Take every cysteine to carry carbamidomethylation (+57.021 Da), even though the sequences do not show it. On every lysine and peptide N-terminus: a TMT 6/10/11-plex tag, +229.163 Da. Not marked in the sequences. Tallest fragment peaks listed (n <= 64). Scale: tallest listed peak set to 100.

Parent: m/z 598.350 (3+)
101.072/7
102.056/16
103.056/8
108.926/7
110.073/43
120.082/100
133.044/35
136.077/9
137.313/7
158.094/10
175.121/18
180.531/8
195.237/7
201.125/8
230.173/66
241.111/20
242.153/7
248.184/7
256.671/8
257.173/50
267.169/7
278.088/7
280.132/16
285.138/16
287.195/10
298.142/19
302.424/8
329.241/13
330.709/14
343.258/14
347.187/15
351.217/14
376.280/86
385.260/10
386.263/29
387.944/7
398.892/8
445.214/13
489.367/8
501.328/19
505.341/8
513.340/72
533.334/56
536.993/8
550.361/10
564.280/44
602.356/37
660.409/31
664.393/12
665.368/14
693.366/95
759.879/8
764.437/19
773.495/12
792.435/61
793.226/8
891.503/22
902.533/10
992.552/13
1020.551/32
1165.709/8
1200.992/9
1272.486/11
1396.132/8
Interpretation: GVFCVVEIFHK
Reliability: very high, 99%
Next best: none
Modifications: only the fixed ones
Elemental formula: C79[13C]8H135N17[15N]2O19S
Calculated mass: 1792.0111 Da
Bonds covered: 10 of 10
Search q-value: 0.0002
Protein match: Trichohyalin-like protein 1 (Tchhl1, Q9D3P1)
Location: 7-17
Observed mass: 1792.028 Da
Labelled peaks:
  102.056 immonium E
  110.073 immonium H
  120.082 immonium F
  133.044 immonium C(cam)
  230.173 intact tag
  257.173 y2 2+
  285.138 int FH
  287.195 b1
  330.709 y3 2+
  376.280 y1
  386.263 b2
  505.341 a3
  513.340 y2
  533.334 b3
  660.409 y3
  665.368 a4
  693.366 b4
  764.437 a5
  773.495 y4
  792.435 b5
  891.503 b6
  902.533 y5
  992.552 a7
  1020.551 b7

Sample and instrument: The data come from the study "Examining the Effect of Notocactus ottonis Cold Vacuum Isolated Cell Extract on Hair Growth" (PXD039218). Sample details: organism: Mus musculus; material: skin; treatment: vehicle (propylene glycol, ethanol, water); time: 1 week; fraction: 4. The proteins underwent trypsin digestion. Acquisition: HCD on Q Exactive.